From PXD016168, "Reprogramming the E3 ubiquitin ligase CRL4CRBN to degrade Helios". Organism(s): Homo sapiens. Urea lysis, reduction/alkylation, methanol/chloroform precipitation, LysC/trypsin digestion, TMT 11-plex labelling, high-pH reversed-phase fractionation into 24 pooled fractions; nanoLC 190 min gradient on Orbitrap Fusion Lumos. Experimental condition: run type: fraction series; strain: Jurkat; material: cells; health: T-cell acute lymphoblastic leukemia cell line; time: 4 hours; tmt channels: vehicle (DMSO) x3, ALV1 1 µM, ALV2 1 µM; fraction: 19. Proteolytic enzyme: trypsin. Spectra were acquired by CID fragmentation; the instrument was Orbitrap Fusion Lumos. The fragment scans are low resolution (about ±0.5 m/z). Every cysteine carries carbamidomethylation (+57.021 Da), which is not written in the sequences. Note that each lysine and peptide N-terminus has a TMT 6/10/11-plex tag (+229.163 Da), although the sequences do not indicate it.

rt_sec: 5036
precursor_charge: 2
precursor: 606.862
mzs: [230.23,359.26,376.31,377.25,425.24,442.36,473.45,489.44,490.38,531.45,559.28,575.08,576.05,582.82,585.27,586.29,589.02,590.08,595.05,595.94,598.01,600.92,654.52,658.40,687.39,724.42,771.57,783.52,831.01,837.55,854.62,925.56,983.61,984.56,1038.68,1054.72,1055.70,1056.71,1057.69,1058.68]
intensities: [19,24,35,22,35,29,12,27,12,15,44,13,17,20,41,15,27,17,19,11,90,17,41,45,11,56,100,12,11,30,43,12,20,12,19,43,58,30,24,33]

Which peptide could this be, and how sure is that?
#1 EAEVLPGLR, 0.99

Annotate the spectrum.
359.26 b1
442.36 y4
531.45 a3
559.28 b3
598.01 parent-H2O 2+
654.52 y6
658.40 b4
771.57 b5
783.52 y7
837.55 y8-NH3
854.62 y8
925.56 b7
1038.68 b8

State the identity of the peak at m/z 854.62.
m/z 854.62 is identified as y8, representing the last 8 residues (AEVLPGLR), charge 1+.